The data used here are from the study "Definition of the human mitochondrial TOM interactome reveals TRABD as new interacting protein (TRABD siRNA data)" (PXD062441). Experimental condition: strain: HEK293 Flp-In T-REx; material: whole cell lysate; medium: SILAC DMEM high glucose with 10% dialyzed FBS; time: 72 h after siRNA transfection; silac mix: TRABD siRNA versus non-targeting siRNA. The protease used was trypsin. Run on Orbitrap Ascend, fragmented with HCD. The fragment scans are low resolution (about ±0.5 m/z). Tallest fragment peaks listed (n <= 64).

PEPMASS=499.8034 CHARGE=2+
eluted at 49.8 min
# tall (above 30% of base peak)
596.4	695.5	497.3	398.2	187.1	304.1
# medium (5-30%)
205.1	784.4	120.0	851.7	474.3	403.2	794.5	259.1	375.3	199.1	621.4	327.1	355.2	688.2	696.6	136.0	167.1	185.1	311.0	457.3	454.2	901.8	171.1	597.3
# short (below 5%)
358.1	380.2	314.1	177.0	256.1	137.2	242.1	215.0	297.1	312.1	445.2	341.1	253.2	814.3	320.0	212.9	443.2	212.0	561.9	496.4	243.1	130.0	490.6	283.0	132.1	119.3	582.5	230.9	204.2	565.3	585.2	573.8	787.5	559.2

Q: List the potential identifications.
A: FGVVVVGVGR[Label:13C(6)15N(4)] 99%

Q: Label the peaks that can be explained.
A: 185.1 [y1], 242.1 [y2], 341.1 [y3], 398.2 [y4], 497.3 [y5], 596.4 [y6], 695.5 [y7], 794.5 [y8], 851.7 [y9], 205.1 [b2], 304.1 [b3], 403.2 [b4], 167.1 [y1-H2O], 380.2 [y4-H2O], 187.1 [b2-H2O], 177.0 [a2], 375.3 [a4], 474.3 [a5], 597.3 [y6 M+1], 696.6 [y7 M+1]

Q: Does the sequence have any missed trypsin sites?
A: None present.

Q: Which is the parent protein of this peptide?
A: Biliverdin reductase A (BLVRA, P53004), residues 9 to 18.

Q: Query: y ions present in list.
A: y1, y2, y3, y4, y5, y6, y7, y8 and y9.

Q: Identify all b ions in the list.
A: b2, b3 and b4.